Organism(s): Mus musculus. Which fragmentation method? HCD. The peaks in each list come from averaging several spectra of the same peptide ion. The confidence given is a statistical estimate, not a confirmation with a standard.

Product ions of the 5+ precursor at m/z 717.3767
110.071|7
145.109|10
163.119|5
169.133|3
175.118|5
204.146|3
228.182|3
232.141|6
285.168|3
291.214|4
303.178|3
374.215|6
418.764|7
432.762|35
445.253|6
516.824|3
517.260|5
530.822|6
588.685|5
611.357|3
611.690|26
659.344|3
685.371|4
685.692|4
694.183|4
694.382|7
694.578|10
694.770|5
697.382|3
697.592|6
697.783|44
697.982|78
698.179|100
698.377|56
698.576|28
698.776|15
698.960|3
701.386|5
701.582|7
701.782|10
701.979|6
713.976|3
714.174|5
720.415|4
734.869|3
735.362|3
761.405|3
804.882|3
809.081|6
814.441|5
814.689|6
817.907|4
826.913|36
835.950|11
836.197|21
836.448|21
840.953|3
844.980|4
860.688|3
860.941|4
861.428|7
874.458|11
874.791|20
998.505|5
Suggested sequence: [+144.1021]-SAAAFK[+144.1021]PVGSTSVK[+144.1021]S[+79.9663]PSWQRPNQAAPSTGR
Estimated confidence: 80%
Alternatives: none
Annotated peaks:
  175.118 y1 +R
  659.344 y7
  998.505 y10 +PNQ
  734.869 y13^2 +WQR
  826.913 y15^2 +PS
  232.141 b1 +[+144.1021]-S
  303.178 b2 +A
  374.215 b3 +A
  445.253 b4 +A
  432.762 b6^2 +FK[+144.1021]
  530.822 b8^2 +PV
  588.685 b14^3
  817.907 y15-H2O^2
  861.428 y16-H3PO4^2
  285.168 b2-H2O
  204.146 a1
  697.783 parent-H3PO4^5
  713.976 parent-NH3^5
  145.109 whole tag
  697.982 parent-H3PO4^5 13C
  698.179 parent-H3PO4^5 13C2
  698.377 parent-H3PO4^5 13C3
  714.174 parent-NH3^5 13C
  735.362 y13^2 13C